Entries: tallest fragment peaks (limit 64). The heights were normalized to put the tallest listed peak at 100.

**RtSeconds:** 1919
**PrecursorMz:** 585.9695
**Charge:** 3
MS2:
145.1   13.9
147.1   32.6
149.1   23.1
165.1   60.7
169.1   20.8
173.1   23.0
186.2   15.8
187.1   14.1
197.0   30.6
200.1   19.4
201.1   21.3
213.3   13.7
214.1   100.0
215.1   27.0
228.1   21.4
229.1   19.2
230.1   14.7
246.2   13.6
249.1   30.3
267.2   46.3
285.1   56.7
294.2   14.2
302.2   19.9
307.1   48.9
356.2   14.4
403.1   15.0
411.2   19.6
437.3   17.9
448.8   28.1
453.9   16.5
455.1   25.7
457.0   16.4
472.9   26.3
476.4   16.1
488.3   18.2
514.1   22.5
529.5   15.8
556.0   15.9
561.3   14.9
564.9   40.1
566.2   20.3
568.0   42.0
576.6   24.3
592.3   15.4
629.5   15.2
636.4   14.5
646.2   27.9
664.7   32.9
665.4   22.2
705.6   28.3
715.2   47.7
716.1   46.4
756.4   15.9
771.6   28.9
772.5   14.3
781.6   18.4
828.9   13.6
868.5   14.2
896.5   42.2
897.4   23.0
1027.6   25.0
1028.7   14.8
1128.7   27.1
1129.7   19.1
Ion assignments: 214.1 (b2); 715.2 (y13 2+); 896.5 (y8); 564.9 (y10 2+); 664.7 (y12 2+); 147.1 (y1); 448.8 (y8 2+); 1128.7 (y10); 1027.6 (y9); 897.4 (y8 isotope); 411.2 (b4-NH3); 1129.7 (y10 isotope); 781.6 (y7); 488.3 (y4); 756.4 (b14 2+); 556.0 (y10-H2O 2+); 186.2 (a2); 629.5 (y11 2+); 1028.7 (y9 isotope); 246.2 (y2); 828.9 (y15 2+)
Match: VNITAETMN[Deamidated]GHVEIVK
Confidence: secure, 98%
Other contenders: none
Mods: deamidation on N9 | Calculated monoisotopic mass: 1754.8873 Da | Bond coverage: 12 of 15 | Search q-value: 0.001 | From protein: Uncharacterized protein (Ccel_0254, B8I561) | Location: 385-400 | Neutral mass: 1754.887 Da

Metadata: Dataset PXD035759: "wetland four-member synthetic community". Sample details: organism: Ruminiclostridium cellulolyticum + Desulfovibrio vulgaris + Methanospirillum hungatei + Methanosaeta concilii; strain: H10 + Hildenborough + JF-1 + GP6; material: cells (quad-culture cell pellet); medium: modified VM medium with 10 g/L cellulose. Protease: trypsin. Which instrument and fragmentation? LTQ Orbitrap Elite and HCD. Fragment m/z values are accurate only to about 0.5.